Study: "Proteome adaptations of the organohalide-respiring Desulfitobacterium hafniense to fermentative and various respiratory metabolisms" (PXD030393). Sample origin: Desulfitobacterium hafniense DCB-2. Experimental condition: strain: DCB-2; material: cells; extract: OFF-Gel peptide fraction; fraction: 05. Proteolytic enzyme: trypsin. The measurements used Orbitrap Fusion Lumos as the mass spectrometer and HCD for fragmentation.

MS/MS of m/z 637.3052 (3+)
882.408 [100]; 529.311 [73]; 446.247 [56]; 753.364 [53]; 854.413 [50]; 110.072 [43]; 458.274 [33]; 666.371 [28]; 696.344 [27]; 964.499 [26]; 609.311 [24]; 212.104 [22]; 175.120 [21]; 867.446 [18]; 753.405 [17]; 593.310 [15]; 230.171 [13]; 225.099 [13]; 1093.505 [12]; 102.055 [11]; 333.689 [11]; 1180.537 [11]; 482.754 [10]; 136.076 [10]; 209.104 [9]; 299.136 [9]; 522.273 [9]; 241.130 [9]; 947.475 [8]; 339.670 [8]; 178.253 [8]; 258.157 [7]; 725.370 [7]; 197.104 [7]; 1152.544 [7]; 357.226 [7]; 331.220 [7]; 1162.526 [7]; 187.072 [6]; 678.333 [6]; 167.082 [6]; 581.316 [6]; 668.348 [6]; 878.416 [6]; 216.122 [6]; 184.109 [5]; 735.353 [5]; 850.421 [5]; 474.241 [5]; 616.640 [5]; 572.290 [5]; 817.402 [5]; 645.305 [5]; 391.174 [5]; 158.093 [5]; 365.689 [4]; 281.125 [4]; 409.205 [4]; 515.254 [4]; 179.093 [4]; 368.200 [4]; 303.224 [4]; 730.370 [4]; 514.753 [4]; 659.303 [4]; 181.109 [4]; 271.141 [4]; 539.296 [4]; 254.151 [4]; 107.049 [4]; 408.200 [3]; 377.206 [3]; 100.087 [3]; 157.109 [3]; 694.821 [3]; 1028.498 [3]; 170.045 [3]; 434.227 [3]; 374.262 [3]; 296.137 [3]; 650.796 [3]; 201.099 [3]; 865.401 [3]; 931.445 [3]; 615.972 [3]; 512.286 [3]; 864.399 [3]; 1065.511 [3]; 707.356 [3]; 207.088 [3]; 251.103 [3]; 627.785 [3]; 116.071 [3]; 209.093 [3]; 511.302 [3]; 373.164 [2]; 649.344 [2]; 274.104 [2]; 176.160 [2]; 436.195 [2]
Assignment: [+229.1629]-TDYSGEPNSHATVM[+15.9949]R
Chance of being right: 99%
Modifications: a TMT 6/10/11-plex tag on the N-terminus and oxidation on M14; Formula: C76[13C]4H125N22[15N]O29S; Calculated mass: 1908.8839 Da; Protein: Agmatinase (Dhaf_0178, B8FZG3); Protein positions: 140-154; Measured neutral mass: 1908.894 Da
Fragment assignments:
- 102.055: immonium E
- 110.072: immonium H
- 136.076: immonium Y
- 157.109: y1-H2O
- 158.093: y1-NH3
- 175.120: y1
- 181.109: internal-HA-CO
- 184.109: internal-PN-CO
- 187.072: internal-GE
- 197.104: internal-SH-CO
- 207.088: internal-SH-H2O
- 209.104: internal-HA
- 212.104: internal-PN
- 225.099: internal-SH
- 230.171: whole tag
- 251.103: internal-YS
- 258.157: y2-CH4SO
- 274.104: internal-SGE
- 281.125: internal-PNS-H2O
- 296.137: internal-SHA
- 299.136: internal-PNS
- 303.224: a1
- 331.220: b1
- 333.689: y6-CH4SO(2+)
- 357.226: y3-CH4SO
- 365.689: y6(2+)
- 377.206: y7-CH4SO(2+)
- 409.205: y7(2+)
- 436.195: internal-PNSH
- 446.247: b2
- 458.274: y4-CH4SO
- 482.754: y9-CH4SO(2+)
- 514.753: y9(2+)
- 515.254: y9(2+) iso1
- 522.273: y4
- 529.311: y5-CH4SO
- 581.316: a3
- 593.310: y5
- 609.311: b3
- 615.972: prec-CH4SO(3+)
- 659.303: b10(2+)
- 666.371: y6-CH4SO
- 668.348: a4
- 678.333: b4-H2O
- 694.821: b11(2+)
- 696.344: b4
- 725.370: a5
- 730.370: y6
- 735.353: b5-H2O
- 753.364: b5
- 753.405: y7-CH4SO
- 817.402: y7
- 854.413: a6
- 864.399: b6-H2O
- 865.401: b6-H2O iso1
- 867.446: y8-CH4SO
- 882.408: b6
- 931.445: y8
- 964.499: y9-CH4SO
- 1028.498: y9
- 1065.511: a8
- 1093.505: b8
- 1152.544: a9
- 1162.526: b9-H2O
- 1180.537: b9